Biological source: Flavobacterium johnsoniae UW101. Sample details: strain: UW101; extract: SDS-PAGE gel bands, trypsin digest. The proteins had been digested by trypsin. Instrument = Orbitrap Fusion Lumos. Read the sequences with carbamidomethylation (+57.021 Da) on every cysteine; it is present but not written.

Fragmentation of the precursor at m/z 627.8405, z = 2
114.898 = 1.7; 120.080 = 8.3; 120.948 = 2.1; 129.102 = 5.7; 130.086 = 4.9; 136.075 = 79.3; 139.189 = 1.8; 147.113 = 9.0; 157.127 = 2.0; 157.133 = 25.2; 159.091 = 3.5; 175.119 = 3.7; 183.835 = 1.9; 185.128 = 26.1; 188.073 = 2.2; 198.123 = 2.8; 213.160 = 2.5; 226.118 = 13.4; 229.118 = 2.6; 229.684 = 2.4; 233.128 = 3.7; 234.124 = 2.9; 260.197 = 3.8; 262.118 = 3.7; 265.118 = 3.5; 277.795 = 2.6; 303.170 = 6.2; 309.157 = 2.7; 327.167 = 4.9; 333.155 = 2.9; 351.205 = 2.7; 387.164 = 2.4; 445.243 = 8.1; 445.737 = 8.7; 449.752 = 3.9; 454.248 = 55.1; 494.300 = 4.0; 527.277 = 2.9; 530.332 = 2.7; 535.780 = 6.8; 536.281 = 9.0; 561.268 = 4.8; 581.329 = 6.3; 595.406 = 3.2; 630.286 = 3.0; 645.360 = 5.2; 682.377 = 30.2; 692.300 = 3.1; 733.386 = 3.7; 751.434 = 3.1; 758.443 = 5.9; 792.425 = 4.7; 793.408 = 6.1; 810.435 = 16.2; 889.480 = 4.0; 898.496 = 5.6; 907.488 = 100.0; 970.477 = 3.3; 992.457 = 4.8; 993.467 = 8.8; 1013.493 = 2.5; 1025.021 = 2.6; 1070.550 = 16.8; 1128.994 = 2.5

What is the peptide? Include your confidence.
ALYPQTSFSLK - very high

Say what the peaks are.
y1 147.113
y2 260.197
y4 494.300
y5 581.329
y6 682.377
y7 810.435
y8 907.488
y8^2 454.248
y9 1070.550
y9^2 535.780
b2 185.128
b4 445.243
y1-18 129.102
y1-17 130.086
y7-18 792.425
y7-17 793.408
y8-18 889.480
y8-17^2 445.737
a2 157.133
internal PQ-28 198.123
internal PQ 226.118
internal PQT-18 309.157
internal PQT 327.167
internal PQTSF 561.268
imm F 120.080
imm Y 136.075
y9^2 13C 536.281